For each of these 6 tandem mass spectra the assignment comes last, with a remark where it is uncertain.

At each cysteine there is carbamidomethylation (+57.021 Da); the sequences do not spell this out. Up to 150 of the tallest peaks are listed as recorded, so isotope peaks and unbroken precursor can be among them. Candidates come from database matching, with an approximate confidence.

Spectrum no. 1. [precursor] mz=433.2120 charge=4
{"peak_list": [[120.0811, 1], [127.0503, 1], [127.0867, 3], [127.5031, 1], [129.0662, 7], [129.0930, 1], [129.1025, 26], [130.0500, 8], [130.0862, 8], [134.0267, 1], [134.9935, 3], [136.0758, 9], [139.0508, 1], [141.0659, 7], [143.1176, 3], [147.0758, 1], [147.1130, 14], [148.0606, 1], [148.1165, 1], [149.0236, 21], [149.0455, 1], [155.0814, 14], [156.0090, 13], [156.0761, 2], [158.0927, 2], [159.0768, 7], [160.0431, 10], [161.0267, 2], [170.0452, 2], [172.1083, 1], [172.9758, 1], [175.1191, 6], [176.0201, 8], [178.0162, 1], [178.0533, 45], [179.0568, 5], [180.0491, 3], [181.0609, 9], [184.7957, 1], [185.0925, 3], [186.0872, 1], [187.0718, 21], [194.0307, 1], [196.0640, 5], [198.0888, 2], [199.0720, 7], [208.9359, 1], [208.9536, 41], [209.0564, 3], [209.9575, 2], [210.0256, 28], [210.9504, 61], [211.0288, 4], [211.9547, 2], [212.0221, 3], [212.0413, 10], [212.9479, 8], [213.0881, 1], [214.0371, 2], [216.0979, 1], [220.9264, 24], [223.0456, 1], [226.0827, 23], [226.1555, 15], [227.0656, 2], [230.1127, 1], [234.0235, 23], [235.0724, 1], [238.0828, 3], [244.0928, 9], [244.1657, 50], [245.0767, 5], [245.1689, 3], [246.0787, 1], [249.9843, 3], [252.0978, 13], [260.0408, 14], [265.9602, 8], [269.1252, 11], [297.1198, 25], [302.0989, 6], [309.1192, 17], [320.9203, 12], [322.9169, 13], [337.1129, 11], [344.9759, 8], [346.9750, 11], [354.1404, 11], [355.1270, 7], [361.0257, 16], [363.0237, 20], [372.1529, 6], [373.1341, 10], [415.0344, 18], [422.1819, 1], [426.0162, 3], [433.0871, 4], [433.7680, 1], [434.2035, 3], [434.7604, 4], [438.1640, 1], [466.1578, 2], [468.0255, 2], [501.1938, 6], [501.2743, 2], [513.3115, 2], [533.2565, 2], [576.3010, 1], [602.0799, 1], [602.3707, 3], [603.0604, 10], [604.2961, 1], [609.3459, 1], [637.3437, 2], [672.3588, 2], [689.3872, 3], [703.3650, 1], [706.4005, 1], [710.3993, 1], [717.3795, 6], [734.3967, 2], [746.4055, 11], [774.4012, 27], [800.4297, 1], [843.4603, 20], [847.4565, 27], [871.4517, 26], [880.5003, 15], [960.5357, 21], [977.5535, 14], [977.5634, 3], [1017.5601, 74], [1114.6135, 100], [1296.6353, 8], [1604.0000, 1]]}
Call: EGGEARPCVGDSAVTPK
Conf.: 0.90
Mods: only the fixed ones | Matched intensity: 18% | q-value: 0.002 | Taxon: Homo sapiens
Fragment ions:
| m/z | ion |
|---|---|
| 244.1657 | y2 |
| 774.4012 | y8 |
| 129.1025 | y1-H2O |
| 226.0827 | b3-H2O |
| 187.0718 | b2 |
| 226.1555 | y2-H2O |
| 147.1130 | y1 |
| 373.1341 | b4 |
| 244.0928 | b3 |
| 130.0862 | y1-NH3 |
| 355.1270 | b4-H2O |
| 159.0768 | a2 |
| 717.3795 | y7 |
| 245.1689 | y2 13C |
| 216.0979 | a3 |
| 148.1165 | y1 13C |

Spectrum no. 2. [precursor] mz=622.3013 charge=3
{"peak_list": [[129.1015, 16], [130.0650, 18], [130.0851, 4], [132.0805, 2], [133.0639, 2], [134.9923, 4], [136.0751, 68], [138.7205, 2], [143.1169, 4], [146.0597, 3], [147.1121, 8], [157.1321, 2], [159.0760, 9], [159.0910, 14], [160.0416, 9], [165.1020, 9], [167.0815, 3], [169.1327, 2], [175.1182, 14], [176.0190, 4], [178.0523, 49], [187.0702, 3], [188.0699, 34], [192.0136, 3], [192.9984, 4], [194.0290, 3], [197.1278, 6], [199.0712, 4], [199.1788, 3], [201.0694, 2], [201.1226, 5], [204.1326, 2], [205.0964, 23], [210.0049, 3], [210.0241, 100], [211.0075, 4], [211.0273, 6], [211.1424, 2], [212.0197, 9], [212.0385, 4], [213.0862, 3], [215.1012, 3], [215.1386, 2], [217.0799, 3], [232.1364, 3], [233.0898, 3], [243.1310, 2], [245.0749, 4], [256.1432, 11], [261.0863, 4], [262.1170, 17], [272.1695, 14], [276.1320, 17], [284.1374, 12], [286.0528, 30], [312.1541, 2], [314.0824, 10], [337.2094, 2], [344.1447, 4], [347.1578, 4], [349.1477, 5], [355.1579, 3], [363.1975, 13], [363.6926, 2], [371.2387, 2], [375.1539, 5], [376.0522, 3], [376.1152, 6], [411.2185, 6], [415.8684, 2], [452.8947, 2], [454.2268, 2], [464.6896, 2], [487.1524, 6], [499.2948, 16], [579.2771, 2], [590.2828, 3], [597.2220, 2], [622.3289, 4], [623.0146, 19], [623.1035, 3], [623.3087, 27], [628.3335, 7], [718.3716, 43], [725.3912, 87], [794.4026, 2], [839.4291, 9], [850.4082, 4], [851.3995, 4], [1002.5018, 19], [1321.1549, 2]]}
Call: FQMEDLVYNPEQVPR
Conf.: 0.99
Mods: none | Matched intensity: 31% | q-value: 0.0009 | Taxon: Homo sapiens
Fragment ions:
| m/z | ion |
|---|---|
| 725.3912 | y6 |
| 136.0751 | immonium Y |
| 1002.5018 | y8 |
| 276.1320 | b2 |
| 499.2948 | y4 |
| 175.1182 | y1 |
| 272.1695 | y2 |
| 363.1975 | y6 2+ |
| 839.4291 | y7 |
| 628.3335 | y5 |
| 376.1152 | int. MED |
| 411.2185 | y7-H2O 2+ |
| 850.4082 | y14-H2O 2+ |
| 355.1579 | int. PEQ |
| 454.2268 | int. PEQV |
| 371.2387 | y3 |

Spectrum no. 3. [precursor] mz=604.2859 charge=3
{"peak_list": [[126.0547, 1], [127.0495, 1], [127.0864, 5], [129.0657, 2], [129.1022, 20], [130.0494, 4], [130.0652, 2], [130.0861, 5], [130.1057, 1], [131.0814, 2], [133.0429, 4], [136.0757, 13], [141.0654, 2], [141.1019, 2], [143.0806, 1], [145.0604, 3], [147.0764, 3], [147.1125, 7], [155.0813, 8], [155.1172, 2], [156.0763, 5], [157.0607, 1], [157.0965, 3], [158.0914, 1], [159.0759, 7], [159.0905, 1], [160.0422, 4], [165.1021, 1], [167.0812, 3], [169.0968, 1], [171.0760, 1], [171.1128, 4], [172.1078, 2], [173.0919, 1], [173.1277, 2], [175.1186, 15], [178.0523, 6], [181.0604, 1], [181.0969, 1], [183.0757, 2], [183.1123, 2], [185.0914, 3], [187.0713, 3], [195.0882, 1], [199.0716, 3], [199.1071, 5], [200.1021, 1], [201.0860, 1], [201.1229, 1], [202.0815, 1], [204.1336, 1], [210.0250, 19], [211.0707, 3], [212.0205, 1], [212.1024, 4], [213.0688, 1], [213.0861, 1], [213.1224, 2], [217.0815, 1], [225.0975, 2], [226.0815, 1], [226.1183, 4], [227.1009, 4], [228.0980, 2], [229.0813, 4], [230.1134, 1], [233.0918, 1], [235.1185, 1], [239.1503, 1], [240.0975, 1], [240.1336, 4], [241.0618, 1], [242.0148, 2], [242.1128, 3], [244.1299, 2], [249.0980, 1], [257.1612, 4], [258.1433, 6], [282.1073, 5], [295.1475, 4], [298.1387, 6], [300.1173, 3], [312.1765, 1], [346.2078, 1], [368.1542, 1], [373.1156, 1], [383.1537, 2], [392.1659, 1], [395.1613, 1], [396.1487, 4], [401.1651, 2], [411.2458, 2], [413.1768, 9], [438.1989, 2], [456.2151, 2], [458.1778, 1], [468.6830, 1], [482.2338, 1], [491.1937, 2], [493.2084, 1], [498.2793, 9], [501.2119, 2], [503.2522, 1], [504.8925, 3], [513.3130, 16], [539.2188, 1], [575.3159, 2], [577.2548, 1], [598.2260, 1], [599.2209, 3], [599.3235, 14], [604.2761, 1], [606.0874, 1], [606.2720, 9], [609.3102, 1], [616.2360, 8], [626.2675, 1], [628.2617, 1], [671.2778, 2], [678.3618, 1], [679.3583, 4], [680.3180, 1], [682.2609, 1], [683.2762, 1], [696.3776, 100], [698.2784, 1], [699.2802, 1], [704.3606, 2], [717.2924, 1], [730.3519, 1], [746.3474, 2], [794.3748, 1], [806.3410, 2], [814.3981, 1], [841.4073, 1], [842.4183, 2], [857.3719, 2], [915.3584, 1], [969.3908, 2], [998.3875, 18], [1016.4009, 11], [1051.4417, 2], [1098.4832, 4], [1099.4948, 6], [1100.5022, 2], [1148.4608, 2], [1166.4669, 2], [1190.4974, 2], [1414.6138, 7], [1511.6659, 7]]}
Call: CPDKDPSDTVPTSVHR
Conf.: 0.99
Mods: only the fixed ones | Matched intensity: 37% | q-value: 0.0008 | Taxon: Homo sapiens
Fragment ions:
| m/z | ion |
|---|---|
| 696.3776 | y6 |
| 998.3875 | b9-H2O |
| 175.1186 | y1 |
| 599.3235 | y5 |
| 1016.4009 | b9 |
| 498.2793 | y4 |
| 616.2360 | b5 |
| 282.1073 | int. DPS-H2O |
| 133.0429 | a1 |
| 679.3583 | y6-NH3 |
| 295.1475 | y2-NH3 |
| 300.1173 | int. DPS |
| 599.2209 | b5-NH3 |
| 401.1651 | int. PSDT |
| 411.2458 | y3 |
| 501.2119 | b4 |
| 158.0914 | y1-NH3 |
| 373.1156 | b3 |
| 458.1778 | b8 2+ |
| 598.2260 | b5-H2O |
| 312.1765 | y2 |
| 915.3584 | b8 |
| 678.3618 | y6-H2O |

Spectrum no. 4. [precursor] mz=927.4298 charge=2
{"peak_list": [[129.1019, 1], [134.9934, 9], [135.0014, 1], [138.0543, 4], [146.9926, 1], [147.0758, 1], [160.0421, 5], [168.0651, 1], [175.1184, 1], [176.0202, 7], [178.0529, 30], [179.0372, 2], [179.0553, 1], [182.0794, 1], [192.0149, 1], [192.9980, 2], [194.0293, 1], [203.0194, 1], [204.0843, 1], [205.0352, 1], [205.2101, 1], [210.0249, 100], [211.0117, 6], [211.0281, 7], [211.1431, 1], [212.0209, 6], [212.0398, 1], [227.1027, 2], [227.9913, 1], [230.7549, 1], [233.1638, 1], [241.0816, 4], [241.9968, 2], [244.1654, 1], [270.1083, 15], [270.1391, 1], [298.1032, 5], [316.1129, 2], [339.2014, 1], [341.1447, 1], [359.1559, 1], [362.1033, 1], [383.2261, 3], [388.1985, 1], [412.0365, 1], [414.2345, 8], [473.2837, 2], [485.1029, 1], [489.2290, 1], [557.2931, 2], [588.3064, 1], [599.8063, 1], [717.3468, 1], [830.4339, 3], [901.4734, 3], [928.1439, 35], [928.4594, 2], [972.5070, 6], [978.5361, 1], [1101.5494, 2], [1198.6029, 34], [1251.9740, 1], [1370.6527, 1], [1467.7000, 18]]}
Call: EEGAPGDPEAALEDNLAR
Conf.: 0.99
Mods: none | Matched intensity: 27% | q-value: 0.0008 | Taxon: Homo sapiens
Fragment ions:
| m/z | ion |
|---|---|
| 1198.6029 | y11 |
| 1467.7000 | y14 |
| 270.1083 | int. PGD |
| 972.5070 | y9 |
| 298.1032 | b3-H2O |
| 241.0816 | b2-H2O |
| 830.4339 | y7 |
| 901.4734 | y8 |
| 316.1129 | b3 |
| 473.2837 | y4 |
| 1101.5494 | y10 |
| 717.3468 | y6 |
| 599.8063 | y11 2+ |
| 341.1447 | int. APGD |
| 175.1184 | y1 |
| 588.3064 | y5 |
| 1370.6527 | y13 |

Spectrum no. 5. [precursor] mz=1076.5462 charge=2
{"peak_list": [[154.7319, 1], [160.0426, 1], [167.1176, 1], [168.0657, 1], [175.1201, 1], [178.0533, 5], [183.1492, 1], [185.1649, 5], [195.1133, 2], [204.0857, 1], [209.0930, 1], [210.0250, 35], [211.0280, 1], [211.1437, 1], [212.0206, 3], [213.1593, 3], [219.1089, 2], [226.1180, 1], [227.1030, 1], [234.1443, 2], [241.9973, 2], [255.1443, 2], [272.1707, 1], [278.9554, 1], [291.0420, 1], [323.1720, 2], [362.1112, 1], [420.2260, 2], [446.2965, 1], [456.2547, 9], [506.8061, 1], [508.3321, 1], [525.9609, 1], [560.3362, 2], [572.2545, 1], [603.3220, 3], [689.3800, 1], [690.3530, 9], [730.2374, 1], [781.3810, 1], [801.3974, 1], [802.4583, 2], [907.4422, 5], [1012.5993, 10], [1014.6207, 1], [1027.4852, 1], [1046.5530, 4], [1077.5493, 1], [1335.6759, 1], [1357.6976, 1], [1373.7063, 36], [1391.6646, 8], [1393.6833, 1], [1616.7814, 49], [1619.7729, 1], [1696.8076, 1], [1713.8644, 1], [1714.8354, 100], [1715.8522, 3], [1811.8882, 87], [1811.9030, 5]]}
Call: LVEPPPQGCQGSVISFPSPR
Conf.: 0.90
Mods: only the fixed ones | Matched intensity: 23% | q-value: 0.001 | Taxon: Homo sapiens
Fragment ions:
| m/z | ion |
|---|---|
| 1616.7814 | y15 |
| 690.3530 | y6 |
| 456.2547 | y4 |
| 1391.6646 | y13 |
| 185.1649 | a2 |
| 1046.5530 | y10 |
| 603.3220 | y5 |
| 213.1593 | b2 |
| 323.1720 | int. PPQ |
| 255.1443 | y2-NH3 |
| 1696.8076 | b16 |
| 272.1707 | y2 |
| 801.3974 | b8-NH3 |
| 175.1201 | y1 |

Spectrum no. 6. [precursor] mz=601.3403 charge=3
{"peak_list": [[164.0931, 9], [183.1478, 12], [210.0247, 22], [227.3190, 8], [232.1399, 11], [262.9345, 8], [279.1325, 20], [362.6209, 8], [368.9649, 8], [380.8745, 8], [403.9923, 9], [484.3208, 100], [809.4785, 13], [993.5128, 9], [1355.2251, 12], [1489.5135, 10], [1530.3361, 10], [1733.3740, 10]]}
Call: ETVENLPPLPLDPVLR
Conf.: 0.60
Fragment ions:
| m/z | ion |
|---|---|
| 484.3208 | y4 |
| 809.4785 | y7 |
| 993.5128 | b9 |

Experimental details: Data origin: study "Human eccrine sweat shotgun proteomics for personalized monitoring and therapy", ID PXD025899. Organism(s): Homo sapiens. Proteins were proteolysed with trypsin. Instrument = Q Exactive Plus. These are deconvoluted peaks, so an ion of higher charge, the precursor included, can appear at its 1+ m/z.